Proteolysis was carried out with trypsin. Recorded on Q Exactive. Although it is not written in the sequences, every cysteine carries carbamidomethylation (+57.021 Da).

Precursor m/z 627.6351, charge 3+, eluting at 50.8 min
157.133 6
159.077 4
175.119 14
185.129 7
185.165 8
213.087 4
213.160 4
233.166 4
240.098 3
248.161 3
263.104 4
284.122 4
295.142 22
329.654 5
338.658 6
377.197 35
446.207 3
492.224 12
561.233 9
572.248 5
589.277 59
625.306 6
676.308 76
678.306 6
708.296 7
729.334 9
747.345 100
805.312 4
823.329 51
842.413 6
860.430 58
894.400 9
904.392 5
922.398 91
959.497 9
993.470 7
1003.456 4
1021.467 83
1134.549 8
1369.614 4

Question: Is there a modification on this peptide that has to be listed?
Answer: No modifications to list.

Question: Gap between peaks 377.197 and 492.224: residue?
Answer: The gap equals 115.027 and corresponds to aspartate (D), which has a residue mass of 115.027.

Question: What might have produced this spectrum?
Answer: KGEMDFDVVIASPDAMR
Match confidence: confident, 99%
Next best: n/a

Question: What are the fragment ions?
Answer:
internal IA-CO: 157.133
internal AS: 159.077
y1+: 175.119
internal IA: 185.129
internal VI-CO: 185.165
internal PD: 213.087
internal VI: 213.160
internal DF: 263.104
internal PDA: 284.122
y5++: 295.142
y6-H2O++: 329.654
y6++: 338.658
y3+: 377.197
b4+: 446.207
y4+: 492.224
b5+: 561.233
y5-NH3+: 572.248
y5+: 589.277
y6+: 676.308
b6+: 708.296
y7-H2O+: 729.334
y7+: 747.345
b7-H2O+: 805.312
b7+: 823.329
y8-H2O+: 842.413
y8+: 860.430
a8+: 894.400
b8-H2O+: 904.392
b8+: 922.398
y9+: 959.497
a9+: 993.470
b9-H2O+: 1003.456
b9+: 1021.467
b10+: 1134.549

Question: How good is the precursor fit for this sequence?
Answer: The mass error is +1.4 ppm, as the calculated m/z is 627.6342.

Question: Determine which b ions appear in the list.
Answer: b4, b5, b6, b7, b8, b9 and b10.